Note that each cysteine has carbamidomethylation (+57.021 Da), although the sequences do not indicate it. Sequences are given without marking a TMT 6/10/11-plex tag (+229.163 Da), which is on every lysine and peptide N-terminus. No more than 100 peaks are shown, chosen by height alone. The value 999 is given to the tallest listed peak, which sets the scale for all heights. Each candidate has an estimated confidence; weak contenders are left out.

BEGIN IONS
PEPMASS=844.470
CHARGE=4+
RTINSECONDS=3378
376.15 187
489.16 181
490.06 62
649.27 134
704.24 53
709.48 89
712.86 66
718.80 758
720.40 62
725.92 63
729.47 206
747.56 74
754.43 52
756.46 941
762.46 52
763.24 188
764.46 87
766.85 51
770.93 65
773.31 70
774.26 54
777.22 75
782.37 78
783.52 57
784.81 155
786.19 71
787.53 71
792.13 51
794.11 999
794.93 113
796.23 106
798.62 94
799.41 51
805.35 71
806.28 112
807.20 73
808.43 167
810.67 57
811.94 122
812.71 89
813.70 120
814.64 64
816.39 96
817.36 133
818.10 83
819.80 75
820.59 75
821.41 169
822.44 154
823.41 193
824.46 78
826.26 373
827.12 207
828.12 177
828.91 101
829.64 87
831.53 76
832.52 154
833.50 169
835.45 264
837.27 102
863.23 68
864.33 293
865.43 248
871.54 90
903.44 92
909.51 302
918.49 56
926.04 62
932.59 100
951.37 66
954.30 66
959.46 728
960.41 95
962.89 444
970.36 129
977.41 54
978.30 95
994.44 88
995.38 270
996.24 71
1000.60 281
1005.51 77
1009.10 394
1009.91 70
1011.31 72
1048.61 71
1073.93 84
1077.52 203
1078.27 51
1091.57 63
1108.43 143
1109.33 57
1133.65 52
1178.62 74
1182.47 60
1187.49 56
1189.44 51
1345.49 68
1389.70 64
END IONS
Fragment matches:
| m/z | ion |
|---|---|
| 376.15 | y1 |
| 489.16 | y2 |
| 649.27 | y3 |
| 763.24 | y4 |
| 864.33 | y5 |
| 995.38 | y6 |
| 1108.43 | y7 |
| 729.47 | y10++ |
| 1048.61 | b8 |
| 1389.70 | b11 |
| 959.46 | b15++ |
| 1009.10 | b16++ |
| 1077.52 | b17++ |
| 718.80 | b17+++ |
| 756.46 | b18+++ |
| 794.11 | b19+++ |
| 909.51 | b22+++ |
| 962.89 | b23+++ |
| 977.41 | y6-H2O |
| 490.06 | y2 M+1 |
| 996.24 | y6 M+1 |
| 1109.33 | y7 M+1 |
Plausible peptides: {"IGYLGAMLLLDERQDVHLLMTNCIK": "99%"}
Elemental formula: C144[13C]8H254N36[15N]2O41S3
Explained intensity: 47%
Cleavages seen: 12 of 24
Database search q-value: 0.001
Protein's organism: Homo sapiens
Order not fixed by the main ion series: I1-L8, L9-D11, E12-D15

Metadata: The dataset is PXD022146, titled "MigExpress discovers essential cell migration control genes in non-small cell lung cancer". Sampled organism(s): Homo sapiens. Recorded for this sample: material: cultured cells (cell lysate); medium: RPMI with 10% FBS. Protease for the digest: trypsin. Setup: Orbitrap Fusion Lumos, CID. The fragment scans are low resolution (about ±0.5 m/z).